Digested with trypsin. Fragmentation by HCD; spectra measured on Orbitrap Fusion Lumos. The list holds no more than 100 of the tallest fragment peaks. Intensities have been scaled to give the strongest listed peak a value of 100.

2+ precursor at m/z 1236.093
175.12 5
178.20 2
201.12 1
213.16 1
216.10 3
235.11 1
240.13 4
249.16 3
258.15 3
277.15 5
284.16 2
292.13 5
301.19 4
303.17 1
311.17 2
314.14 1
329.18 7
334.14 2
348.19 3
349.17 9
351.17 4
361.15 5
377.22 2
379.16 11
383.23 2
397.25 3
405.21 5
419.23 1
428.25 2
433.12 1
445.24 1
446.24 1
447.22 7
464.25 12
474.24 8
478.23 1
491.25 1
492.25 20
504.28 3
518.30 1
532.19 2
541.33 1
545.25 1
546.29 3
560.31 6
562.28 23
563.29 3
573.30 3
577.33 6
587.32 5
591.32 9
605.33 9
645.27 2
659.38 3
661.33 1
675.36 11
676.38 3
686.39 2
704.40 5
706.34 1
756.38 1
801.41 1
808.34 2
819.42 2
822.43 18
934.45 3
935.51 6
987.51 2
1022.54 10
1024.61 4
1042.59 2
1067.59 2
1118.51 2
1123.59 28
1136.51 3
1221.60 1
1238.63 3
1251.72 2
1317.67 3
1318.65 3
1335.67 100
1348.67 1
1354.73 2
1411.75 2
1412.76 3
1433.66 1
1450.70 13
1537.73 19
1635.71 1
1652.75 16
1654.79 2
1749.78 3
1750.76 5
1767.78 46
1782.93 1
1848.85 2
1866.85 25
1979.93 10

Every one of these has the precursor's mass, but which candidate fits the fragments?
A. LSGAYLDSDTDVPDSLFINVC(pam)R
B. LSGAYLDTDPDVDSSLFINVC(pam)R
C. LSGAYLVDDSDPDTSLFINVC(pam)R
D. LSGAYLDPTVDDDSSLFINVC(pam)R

Option C. Matches (b and y ions) = 14 for A, 14 for B, 25 for C and 15 for D.

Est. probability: 90%
Explained peaks: 175.12 is y1; 349.17 is y2; 562.28 is y4; 675.36 is y5; 822.43 is y6; 935.51 is y7; 1022.54 is y8; 1123.59 is y9; 1238.63 is y10; 1335.67 is y11; 1450.70 is y12; 1537.73 is y13; 1652.75 is y14; 1767.78 is y15; 1866.85 is y16; 1979.93 is y17; 201.12 is b2; 258.15 is b3; 329.18 is b4; 492.25 is b5; 605.33 is b6; 704.40 is b7; 819.42 is b8; 934.45 is b9; 1136.51 is b11; 545.25 is y4-NH3; 1221.60 is y10-NH3; 1317.67 is y11-H2O; 1318.65 is y11-NH3; 1433.66 is y12-NH3; 1635.71 is y14-NH3; 1749.78 is y15-H2O; 1750.76 is y15-NH3; 1848.85 is y16-H2O; 240.13 is b3-H2O; 311.17 is b4-H2O; 474.24 is b5-H2O; 587.32 is b6-H2O; 686.39 is b7-H2O; 801.41 is b8-H2O; 1118.51 is b11-H2O; 301.19 is a4; 464.25 is a5; 577.33 is a6; 213.16 is int LV; 216.10 is int SGA; 235.11 is int AY; 249.16 is int YL-CO; 277.15 is int YL; 292.13 is int GAY; 314.14 is int PDT; 348.19 is int AYL; 379.16 is int SGAY; 405.21 is int GAYL; 433.12 is int DDSD; 491.25 is int YLVD